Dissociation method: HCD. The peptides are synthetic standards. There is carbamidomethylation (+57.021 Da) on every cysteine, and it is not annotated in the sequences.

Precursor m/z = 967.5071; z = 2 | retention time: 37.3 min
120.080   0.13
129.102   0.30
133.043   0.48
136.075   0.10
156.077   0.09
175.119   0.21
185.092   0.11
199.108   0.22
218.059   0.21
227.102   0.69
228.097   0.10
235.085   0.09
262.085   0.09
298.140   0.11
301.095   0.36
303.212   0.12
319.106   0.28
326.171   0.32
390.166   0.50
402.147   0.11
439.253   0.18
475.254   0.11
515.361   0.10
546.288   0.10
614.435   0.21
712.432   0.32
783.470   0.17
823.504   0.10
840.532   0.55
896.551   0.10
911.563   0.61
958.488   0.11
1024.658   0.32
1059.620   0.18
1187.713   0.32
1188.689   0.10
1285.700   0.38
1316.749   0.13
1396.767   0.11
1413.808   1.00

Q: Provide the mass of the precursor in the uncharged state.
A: 1933.000 Da, obtained as 2 × (m/z − 1.00728).

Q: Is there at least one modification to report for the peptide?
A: Modifications to report: none.

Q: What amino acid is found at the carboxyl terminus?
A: Lysine, i.e. K.

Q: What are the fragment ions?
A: 303.21: y2, 515.36: y4, 614.44: y5, 840.53: y7, 911.56: y8, 1024.66: y9, 1187.71: y10, 1316.75: y11, 1413.81: y12, 129.10: y1-H2O, 823.50: y7-NH3, 1396.77: y12-NH3, 185.09: b2-H2O, 402.15: b4-H2O, 958.49: prec-H2O(2+), 199.11: internal-TP, 218.06: internal-CG, 227.10: internal-PE, 262.09: internal-TC, 298.14: internal-APE, 301.10: internal-TCG-H2O, 319.11: internal-TCG, 326.17: internal-PEV, 390.17: internal-PEY, 439.25: internal-PEVL, 133.04: imm C(cam), 136.08: imm Y

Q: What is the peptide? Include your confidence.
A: {"TTCGTPEYIAPEVLVRK": "99%"}

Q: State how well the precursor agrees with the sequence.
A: Compared with the calculated m/z (967.5062), the error amounts to +0.9 ppm.

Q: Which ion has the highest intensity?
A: The signal at m/z 1413.808 corresponds to y12, namely the last 12 residues (PEYIAPEVLVRK), charge 1+.

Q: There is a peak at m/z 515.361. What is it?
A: The ion y4 accounts for m/z 515.361: the last 4 residues (LVRK), charge 1+.

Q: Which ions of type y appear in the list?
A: y2, y4, y5, y7, y8, y9, y10, y11 and y12.